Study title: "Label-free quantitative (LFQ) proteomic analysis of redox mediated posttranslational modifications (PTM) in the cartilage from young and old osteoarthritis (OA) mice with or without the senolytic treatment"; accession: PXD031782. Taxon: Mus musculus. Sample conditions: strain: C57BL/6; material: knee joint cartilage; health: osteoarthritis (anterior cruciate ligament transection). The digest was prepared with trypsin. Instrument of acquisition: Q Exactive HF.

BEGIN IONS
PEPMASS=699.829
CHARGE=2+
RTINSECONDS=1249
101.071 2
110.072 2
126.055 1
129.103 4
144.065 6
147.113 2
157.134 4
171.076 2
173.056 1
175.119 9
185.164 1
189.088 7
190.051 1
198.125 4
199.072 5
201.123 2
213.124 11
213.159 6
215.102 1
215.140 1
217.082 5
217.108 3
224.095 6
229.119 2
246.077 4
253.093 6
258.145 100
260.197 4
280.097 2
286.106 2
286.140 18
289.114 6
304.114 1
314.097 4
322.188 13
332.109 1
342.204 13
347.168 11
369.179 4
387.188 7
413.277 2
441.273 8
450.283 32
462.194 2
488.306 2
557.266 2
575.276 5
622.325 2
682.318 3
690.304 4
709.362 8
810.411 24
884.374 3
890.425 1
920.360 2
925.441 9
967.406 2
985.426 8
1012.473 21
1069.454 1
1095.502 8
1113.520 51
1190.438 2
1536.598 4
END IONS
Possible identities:
* (cam)-DITSDTSGDFRK	favoured
* D(cam)ITSDTSGDFRK	outside chance
The peaks do not settle the modification site.
Source protein: Annexin A1 (Anxa1, P10107); Protein positions: 167-178
Matched peaks (top candidate):
258.15  a2
1113.52  y10
450.28  y3
810.41  y7
1012.47  y9
286.14  b2
925.44  y8
709.36  y6
1095.50  y10-H2O
189.09  int TS
387.19  b3
217.08  int DT
199.07  int DT-H2O
369.18  b3-H2O
690.30  b6
129.10  y1-H2O
622.33  y5
557.27  y10++
147.11  y1
286.11  int TSD-H2O
171.08  int TS-H2O
173.06  b1
215.14  int IT
304.11  int TSD